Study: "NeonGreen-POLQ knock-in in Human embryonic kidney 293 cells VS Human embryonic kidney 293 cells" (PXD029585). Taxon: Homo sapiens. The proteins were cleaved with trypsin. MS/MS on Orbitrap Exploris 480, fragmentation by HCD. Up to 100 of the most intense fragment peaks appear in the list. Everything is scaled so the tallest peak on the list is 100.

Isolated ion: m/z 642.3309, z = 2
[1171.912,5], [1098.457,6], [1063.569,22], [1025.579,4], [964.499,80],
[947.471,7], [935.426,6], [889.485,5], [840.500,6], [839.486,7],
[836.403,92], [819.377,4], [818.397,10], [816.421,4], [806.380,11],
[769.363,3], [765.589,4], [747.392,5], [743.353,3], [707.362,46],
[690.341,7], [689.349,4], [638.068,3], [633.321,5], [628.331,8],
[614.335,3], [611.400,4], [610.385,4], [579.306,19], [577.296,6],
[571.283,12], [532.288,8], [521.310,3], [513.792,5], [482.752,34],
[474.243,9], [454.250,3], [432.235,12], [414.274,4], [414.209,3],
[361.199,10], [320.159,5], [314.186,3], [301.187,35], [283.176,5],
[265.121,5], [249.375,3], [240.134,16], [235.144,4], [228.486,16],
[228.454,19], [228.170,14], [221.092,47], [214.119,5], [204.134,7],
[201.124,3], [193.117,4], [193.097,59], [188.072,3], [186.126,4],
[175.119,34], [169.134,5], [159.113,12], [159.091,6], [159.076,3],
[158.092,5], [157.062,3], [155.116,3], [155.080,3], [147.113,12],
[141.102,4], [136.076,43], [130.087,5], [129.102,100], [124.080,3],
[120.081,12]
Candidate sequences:
1. GYVKEQFAWR: 99%
Modifications: none
Chemical formula: C61H86N16O15
Calculated mass: 1282.6459 Da
Share of listed intensity explained: 59%
Bond coverage: 8 of 9
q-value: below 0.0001
Measured neutral mass: 1282.647 Da
Interpreted peaks: 836.403 [y6]; 964.499 [y7]; 193.097 [a2]; 221.092 [b2]; 707.362 [y5]; 136.076 [Y immonium]; 482.752 [y7(2+)]; 175.119 [y1]; 1063.569 [y8]; 579.306 [y4]; 228.170 [internal VK]; 120.081 [F immonium]; 432.235 [y3]; 818.397 [y6-H2O]; 361.199 [y2]; 474.243 [y7-NH3(2+)]; 532.288 [y8(2+)]; 947.471 [y7-NH3]; 690.341 [y5-NH3]; 577.296 [b5]; 159.091 [W immonium]; 633.321 [prec-H2O(2+)]; 320.159 [b3]; 158.092 [y1-NH3]; 819.377 [y6-NH3]